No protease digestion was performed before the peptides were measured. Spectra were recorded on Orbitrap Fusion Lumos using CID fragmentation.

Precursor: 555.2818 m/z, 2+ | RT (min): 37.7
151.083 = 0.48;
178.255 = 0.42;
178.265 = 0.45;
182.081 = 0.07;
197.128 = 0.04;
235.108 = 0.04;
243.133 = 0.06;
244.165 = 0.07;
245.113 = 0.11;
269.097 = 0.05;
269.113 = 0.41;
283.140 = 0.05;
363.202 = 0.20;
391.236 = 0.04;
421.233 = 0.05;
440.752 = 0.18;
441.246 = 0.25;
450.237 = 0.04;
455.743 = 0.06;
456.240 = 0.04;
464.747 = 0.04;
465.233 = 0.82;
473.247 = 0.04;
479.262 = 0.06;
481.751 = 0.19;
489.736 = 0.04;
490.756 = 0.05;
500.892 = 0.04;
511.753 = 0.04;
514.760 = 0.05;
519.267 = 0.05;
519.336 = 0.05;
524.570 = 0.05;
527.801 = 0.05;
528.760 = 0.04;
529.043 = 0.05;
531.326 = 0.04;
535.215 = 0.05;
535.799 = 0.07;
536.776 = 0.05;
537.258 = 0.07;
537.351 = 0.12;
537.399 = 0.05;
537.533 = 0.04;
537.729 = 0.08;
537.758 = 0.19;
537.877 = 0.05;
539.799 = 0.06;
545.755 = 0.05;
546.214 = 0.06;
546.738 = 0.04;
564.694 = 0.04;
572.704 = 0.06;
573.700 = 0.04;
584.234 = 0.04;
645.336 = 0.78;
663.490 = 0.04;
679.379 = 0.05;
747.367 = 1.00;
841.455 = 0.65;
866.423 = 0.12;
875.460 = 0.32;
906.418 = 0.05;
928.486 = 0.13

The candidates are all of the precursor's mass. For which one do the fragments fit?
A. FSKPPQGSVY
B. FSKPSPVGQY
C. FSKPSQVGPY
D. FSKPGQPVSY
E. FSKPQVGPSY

D
Matches (b and y ions) = 8 for A, 8 for B, 8 for C, 13 for D and 11 for E.

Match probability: 90%
What each peak is:
| m/z | ion |
|---|---|
| 182.08 | y1 |
| 197.13 | int(PV) |
| 235.11 | b2 |
| 269.11 | y2 |
| 283.14 | int(PGQ) |
| 363.20 | b3 |
| 421.23 | b8++ |
| 455.74 | b9-H2O++ |
| 464.75 | b9++ |
| 465.23 | y4 |
| 479.26 | int(PGQPV) |
| 481.75 | y9++ |
| 645.34 | b6 |
| 747.37 | y7 |
| 841.46 | b8 |
| 875.46 | y8 |
| 928.49 | b9 |